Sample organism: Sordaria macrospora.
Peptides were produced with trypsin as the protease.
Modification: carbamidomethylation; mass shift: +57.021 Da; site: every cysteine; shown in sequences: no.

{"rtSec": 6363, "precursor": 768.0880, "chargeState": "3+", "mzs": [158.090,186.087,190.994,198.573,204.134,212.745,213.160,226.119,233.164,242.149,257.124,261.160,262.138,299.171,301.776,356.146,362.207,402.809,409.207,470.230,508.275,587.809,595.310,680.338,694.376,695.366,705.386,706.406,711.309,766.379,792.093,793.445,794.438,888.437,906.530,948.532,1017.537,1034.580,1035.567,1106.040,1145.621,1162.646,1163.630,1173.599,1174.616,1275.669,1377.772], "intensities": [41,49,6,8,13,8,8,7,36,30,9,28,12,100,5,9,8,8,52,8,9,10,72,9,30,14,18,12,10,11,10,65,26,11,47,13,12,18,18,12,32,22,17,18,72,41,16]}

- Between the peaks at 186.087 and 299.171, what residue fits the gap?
  They sit 113.084 apart, and that matches leucine or isoleucine (L/I) (residue mass 113.084).

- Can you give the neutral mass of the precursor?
  With 1.00728 as the proton mass, (m/z − 1.00728) × 3 = 2301.242 Da.

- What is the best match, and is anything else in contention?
  NAIVNNASAATLQQLVVSVFDK, 99%

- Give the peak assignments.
  b3 at 299.171 | y5 at 595.310 | y7 at 793.445 | y3 at 409.207 | b2 at 186.087 | y8 at 906.530 | a2 at 158.090 | y10-NH3 at 1145.621 | internal LQ at 242.149 | y6 at 694.376 | y15-H2O++ at 794.438 | y10 at 1162.646 | y9 at 1034.580 | y2 at 262.138 | b8-H2O at 766.379 | internal QQ at 257.124 | y4 at 508.275 | b7-NH3 at 680.338 | internal IV at 213.160

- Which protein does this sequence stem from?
  MON2 protein (SMACR_03354, A0A8S8ZKV0), residues 149 to 170.

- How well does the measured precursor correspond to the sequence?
  theoretical_mz=768.0849; error=+4.0 ppm.